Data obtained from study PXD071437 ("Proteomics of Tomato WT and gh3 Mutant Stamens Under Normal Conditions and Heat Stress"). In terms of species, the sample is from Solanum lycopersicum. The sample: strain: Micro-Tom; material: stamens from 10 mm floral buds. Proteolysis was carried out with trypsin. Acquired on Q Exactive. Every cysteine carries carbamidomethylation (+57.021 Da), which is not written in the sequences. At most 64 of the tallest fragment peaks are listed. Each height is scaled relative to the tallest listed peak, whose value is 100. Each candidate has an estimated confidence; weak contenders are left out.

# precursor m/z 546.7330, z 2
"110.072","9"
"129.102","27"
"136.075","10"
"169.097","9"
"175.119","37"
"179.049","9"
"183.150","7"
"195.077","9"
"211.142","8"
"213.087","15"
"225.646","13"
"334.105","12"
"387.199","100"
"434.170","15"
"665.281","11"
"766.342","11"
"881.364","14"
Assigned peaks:
387.199	y3
175.119	y1
213.087	PD internal
881.364	y7
766.342	y6
136.075	imm(Y)
195.077	b2-NH3
Assignment: NPDTYDPDR [confident, 99%]
PTMs: none
Elemental formula: C45H65N13O19
Monoisotopic mass: 1091.4520 Da
Mass error: -0.5 ppm
Protein: sterol 14alpha-demethylase (CYP51, A0A3Q7E9P0)